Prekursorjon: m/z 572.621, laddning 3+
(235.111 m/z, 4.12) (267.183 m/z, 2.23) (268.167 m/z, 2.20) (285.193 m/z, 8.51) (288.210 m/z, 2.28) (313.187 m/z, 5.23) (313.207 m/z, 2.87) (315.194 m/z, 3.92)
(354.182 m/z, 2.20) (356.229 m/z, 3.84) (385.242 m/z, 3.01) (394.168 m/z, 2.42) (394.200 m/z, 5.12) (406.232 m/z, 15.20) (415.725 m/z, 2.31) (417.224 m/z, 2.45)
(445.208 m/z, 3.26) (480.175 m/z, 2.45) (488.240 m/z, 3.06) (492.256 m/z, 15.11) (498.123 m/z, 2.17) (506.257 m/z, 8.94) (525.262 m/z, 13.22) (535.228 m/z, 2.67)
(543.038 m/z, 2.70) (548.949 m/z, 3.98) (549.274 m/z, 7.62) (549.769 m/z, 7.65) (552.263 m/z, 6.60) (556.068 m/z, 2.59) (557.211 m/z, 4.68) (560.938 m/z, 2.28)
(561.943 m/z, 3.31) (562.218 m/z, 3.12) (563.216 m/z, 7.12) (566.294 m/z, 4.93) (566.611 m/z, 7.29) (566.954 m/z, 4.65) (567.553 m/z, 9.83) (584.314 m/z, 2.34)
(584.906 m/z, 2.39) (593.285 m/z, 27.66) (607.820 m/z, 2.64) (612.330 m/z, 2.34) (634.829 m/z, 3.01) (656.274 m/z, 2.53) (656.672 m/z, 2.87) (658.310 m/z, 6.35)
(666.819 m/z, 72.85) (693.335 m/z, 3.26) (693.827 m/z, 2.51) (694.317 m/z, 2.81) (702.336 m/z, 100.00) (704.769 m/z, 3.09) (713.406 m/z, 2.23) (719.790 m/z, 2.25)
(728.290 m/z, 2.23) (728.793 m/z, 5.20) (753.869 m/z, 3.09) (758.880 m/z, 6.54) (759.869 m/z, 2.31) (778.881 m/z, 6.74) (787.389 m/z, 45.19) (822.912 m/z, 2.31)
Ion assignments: 406.232 y6 2+ | 492.256 y8 2+ | 549.769 y9 2+ | 593.285 y10 2+ | 666.819 y11 2+ | 702.336 y12 2+ | 758.880 y13 2+ | 506.257 y13 3+ | 787.389 y14 2+ | 525.262 y14 3+ | 822.912 y15 2+ | 313.187 b4 | 658.310 y11-NH3 2+ | 693.335 y12-H2O 2+ | 693.827 y12-NH3 2+ | 778.881 y14-NH3 2+ | 285.193 a4 | 566.611 p-H2O 3+
Match: AAGLAFSDGDHRTEIR, probability 99%
Elemental formula: C72H114N24O25
Bond coverage: 9 of 15
Neutral mass: 1714.841 Da
Order not shown by the fragments: G9-D10, H11-R16

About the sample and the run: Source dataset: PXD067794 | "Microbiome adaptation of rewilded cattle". The sample under study is from Bos taurus. Conditions of this sample: material: feces; setting: rewilded free-ranging herd, forest and coastal foraging; extract: microbial cell protein, in-gel tryptic digest. Enzyme used for proteolysis: trypsin. The instrument was timsTOF Pro.